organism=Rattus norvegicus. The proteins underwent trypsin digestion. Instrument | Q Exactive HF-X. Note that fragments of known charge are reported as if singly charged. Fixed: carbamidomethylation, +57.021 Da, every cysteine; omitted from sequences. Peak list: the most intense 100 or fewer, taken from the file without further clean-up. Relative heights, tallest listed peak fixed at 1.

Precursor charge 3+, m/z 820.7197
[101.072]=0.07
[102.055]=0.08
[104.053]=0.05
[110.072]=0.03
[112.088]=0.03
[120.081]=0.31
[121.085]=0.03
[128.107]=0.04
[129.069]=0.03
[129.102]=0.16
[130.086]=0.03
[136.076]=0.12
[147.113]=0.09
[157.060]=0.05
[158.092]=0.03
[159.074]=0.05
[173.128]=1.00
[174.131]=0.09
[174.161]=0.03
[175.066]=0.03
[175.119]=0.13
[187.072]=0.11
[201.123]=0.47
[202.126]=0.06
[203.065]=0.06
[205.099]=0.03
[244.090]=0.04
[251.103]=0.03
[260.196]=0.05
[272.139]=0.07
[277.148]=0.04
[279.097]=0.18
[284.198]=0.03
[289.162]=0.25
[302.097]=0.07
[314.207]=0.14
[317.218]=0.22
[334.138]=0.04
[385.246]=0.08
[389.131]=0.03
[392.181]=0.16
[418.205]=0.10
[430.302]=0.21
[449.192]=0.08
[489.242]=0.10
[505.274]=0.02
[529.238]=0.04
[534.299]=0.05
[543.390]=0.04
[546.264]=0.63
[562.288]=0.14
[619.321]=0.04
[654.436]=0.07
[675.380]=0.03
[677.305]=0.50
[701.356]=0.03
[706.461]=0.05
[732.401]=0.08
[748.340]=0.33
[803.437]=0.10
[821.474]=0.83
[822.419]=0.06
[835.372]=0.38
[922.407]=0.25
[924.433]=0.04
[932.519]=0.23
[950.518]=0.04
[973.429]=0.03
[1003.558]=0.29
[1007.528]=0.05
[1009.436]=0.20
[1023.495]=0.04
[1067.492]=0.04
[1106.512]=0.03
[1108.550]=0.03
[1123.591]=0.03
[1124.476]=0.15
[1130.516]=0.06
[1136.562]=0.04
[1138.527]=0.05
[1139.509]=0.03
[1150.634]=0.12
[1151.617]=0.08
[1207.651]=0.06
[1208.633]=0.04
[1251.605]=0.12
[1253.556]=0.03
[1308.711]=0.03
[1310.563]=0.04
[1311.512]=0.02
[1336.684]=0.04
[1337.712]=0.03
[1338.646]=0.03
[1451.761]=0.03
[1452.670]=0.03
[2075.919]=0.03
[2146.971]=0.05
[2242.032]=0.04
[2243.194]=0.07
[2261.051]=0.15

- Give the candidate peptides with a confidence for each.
  - TVLAIRYDAFGEDSSSAMGAENR (99%)

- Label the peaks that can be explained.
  {"102.055": "imm E", "104.053": "imm M", "112.088": "imm R-NH3", "120.081": "imm F", "121.085": "imm F iso1", "136.076": "imm Y", "158.092": "y1-NH3", "173.128": "a2", "174.131": "a2 iso1", "175.119": "y1", "187.072": "internal-DA", "201.123": "b2", "202.126": "b2 iso1", "203.065": "internal-DS", "205.099": "internal-FG", "251.103": "internal-YD-CO", "272.139": "y2-NH3", "279.097": "internal-YD", "284.198": "internal-VLA", "289.162": "y2", "302.097": "internal-GED", "314.207": "b3", "334.138": "internal-DAF", "385.246": "b4", "389.131": "internal-GEDS", "418.205": "y3", "489.242": "y4", "529.238": "y5-NH3", "546.264": "y5", "654.436": "b6", "677.305": "y6", "748.340": "y7", "835.372": "y8", "922.407": "y9", "932.519": "b8", "1003.558": "b9", "1009.436": "y10", "1124.476": "y11", "1130.516": "y21^2", "1150.634": "b10", "1207.651": "b11", "1336.684": "b12", "2075.919": "y19", "2146.971": "y20", "2242.032": "y21-H2O"}